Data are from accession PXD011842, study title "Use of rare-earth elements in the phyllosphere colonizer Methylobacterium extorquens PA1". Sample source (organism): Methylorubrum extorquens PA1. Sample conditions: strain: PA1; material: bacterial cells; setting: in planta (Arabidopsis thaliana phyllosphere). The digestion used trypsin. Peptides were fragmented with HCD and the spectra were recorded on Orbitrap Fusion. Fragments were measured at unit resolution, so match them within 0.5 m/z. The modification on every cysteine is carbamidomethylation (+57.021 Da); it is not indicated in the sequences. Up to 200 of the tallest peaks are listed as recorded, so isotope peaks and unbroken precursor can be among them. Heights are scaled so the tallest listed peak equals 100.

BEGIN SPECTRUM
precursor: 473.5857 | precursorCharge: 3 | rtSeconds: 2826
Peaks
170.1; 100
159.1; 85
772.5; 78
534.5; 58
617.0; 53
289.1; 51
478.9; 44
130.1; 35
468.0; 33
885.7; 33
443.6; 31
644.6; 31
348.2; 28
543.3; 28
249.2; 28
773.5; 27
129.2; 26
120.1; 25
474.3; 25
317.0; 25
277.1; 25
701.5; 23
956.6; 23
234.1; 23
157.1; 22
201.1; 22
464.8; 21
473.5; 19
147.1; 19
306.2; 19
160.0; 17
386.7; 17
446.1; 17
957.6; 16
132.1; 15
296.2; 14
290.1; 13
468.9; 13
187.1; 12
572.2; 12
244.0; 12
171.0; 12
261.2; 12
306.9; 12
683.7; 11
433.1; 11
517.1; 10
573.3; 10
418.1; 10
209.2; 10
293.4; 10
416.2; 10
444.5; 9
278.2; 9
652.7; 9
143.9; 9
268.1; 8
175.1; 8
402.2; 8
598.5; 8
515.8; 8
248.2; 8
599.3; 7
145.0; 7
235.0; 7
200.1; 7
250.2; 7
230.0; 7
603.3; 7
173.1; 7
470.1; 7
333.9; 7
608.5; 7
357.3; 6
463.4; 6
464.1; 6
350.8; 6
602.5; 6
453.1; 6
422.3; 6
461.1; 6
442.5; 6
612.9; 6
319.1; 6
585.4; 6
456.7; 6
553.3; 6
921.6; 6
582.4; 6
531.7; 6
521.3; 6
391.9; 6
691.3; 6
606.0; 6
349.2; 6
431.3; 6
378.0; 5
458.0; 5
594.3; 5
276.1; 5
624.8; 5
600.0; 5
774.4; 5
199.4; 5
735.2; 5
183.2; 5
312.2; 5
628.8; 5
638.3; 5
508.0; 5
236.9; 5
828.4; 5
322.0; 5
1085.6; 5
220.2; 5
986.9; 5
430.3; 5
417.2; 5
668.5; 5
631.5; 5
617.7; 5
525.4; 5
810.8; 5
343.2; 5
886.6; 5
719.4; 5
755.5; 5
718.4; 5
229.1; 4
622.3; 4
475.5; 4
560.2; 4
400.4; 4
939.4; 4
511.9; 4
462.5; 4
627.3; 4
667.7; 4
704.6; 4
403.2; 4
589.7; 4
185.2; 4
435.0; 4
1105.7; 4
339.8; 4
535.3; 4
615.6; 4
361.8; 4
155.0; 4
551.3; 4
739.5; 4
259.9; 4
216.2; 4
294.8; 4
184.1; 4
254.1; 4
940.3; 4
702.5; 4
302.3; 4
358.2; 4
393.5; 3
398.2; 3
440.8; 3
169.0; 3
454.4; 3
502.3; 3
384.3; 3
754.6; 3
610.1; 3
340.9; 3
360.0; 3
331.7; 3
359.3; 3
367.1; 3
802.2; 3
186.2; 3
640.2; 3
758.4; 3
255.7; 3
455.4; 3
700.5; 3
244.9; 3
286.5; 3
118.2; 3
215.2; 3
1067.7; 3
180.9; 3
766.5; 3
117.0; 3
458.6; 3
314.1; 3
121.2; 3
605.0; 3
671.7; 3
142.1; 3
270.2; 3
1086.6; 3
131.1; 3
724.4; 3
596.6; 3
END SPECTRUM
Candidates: {"WFEAIAERPATK": "99%"}
Modified residues: none | Bonds covered: 9 of 11 | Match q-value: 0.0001 | Neutral mass: 1417.735 Da
Assignments: 159.1 immonium W, 772.5 y7, 534.5 b4, 617.0 y11^2, 478.9 y9^2, 468.0 precursor-H2O^3, 885.7 y8, 443.6 y8^2, 543.3 y10^2, 773.5 y7 iso1, 129.2 y1-H2O, 120.1 immonium F, 701.5 y6, 956.6 y9, 147.1 y1, 306.2 a2, 957.6 y9 iso1, 296.2 y8^3, 572.2 y5, 416.2 y4, 886.6 y8 iso1, 718.4 b6, 702.5 y6 iso1